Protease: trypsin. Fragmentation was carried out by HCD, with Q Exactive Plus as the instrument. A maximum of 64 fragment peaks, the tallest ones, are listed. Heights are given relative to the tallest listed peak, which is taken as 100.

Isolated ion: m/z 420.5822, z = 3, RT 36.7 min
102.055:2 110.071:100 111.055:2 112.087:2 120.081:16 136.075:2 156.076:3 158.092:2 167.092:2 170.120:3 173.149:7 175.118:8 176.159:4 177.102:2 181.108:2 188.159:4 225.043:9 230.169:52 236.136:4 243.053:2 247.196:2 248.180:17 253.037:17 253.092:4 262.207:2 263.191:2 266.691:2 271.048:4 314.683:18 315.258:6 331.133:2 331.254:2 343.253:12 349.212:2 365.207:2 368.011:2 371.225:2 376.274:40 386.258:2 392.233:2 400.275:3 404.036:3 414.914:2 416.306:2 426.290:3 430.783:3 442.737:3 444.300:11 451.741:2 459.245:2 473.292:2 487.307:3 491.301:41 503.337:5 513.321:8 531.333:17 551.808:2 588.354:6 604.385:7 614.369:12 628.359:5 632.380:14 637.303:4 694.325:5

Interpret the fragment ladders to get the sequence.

The precursor appears at m/z 420.5822 with charge 3+; its neutral mass is 1258.725 Da.

y fragments, read from the C-terminus, starting with one water and one proton (19.018):
y1 376.274: +357.256 = K(+229.16)
y2 491.301: +115.027 = D
y3 628.359: +137.058 = H
Beyond the last y ion, up to the whole peptide (MH+): 631.37 = an unassigned stretch

With a proton (1.007) as the starting point, the b ladder from the N-terminus reads:
b1 343.253: +342.246 = L/I with the terminal +229.16
b2 444.300: +101.047 = T
b3 531.333: +87.033 = S
b4 632.380: +101.047 = T
Delta mass, final b ion to full peptide (MH+ minus water): 609.34 = an unassigned stretch

The matched peptide reads (tmt)-LTSTHDK(tmt) and has a calculated mass of 1258.729 Da. Telling L from I takes more than these masses.

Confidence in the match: near certain, 99%
Ions assigned:
ion	m/z
y1	376.274
y2	491.301
y3	628.359
y3²⁺	314.683
y4²⁺	365.207
y6²⁺	459.245
b1	343.253
b2	444.300
b3	531.333
b4	632.380
b6²⁺	442.737
y2-H2O	473.292
b2-H2O	426.290
b3-H2O	513.321
b4-H2O	614.369
a1	315.258
a2	416.306
a3	503.337
a4	604.385
int(HD)	253.092
immonium H	110.071
intact tag	230.169